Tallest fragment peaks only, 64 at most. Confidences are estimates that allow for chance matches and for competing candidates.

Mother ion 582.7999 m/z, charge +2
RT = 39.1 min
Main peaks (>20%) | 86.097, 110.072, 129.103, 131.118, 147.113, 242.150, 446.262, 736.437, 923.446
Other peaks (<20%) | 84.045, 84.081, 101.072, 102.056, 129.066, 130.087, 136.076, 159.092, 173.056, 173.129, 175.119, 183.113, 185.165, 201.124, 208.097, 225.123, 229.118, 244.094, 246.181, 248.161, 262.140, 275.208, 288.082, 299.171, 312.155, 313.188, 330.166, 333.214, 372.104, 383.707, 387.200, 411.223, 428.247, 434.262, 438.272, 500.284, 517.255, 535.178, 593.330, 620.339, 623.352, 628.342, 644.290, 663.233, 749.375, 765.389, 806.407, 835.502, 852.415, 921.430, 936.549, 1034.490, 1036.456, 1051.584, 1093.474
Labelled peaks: 86.097: imm L/I | 923.446: y9 | 242.150: b2 | 446.262: y4 | 129.103: y1-H2O | 147.113: y1 | 593.330: y5 | 84.081: imm K-NH3 | 225.123: b2-NH3 | 852.415: y8 | 84.045: imm Q-NH3 | 130.087: y1-NH3 | 101.072: imm Q | 313.188: b3 | 428.247: y4-H2O | 517.255: y10-H2O(2+) | 248.161: y2 | 1034.490: y10-NH3
Likeliest peptide: LQASGDFPTTK (confidence 0.99)
PTMs: none | Formula: C51H81N13O18 | Monoisotopic mass: 1163.5823 Da | Explained intensity: 46% | Protein: Protein lin-7 homolog (veli, Q8IMT8) | Neutral mass: 1163.585 Da | Order not shown by the fragments: L1-Q2, S4-D6, P8-T9

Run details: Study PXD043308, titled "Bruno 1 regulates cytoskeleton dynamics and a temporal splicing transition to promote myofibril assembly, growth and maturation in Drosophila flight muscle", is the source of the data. The sample analysed here came from Drosophila melanogaster. Recorded for this sample: material: flight muscle. Cleavage enzyme: trypsin. The spectra come from Q Exactive HF, and fragmentation was by HCD.